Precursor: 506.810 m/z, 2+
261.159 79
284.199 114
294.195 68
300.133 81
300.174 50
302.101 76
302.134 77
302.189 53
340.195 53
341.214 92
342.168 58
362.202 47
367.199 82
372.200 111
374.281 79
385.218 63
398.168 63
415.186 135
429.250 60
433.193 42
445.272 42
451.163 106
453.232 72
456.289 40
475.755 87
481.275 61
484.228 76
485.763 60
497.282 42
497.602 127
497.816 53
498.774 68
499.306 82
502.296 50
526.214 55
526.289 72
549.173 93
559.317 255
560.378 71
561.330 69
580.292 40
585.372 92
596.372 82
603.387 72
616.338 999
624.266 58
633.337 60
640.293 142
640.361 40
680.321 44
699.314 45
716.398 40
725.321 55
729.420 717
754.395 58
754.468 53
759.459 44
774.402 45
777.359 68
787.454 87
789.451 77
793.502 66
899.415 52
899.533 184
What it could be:
- LGILGGGQLGK [secure]
Calculated mass: 1011.6077 Da
Matched intensity: 39%
Cleavages seen: 6 of 10
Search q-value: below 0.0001
Neutral mass: 1011.605 Da
Stretches of unproven order: G2-I3, Q8-K11
Fragment assignments: b3 = 284.20, GILG internal = 341.21, y4 = 445.27, y5 = 502.30, y6 = 559.32, y7 = 616.34, y8 = 729.42, y10 = 899.53

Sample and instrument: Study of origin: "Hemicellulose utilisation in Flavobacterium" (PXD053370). The sample under study is from Flavobacterium sp. F52. Protein digestion was performed with trypsin. Mass spectrometer used: Orbitrap Fusion.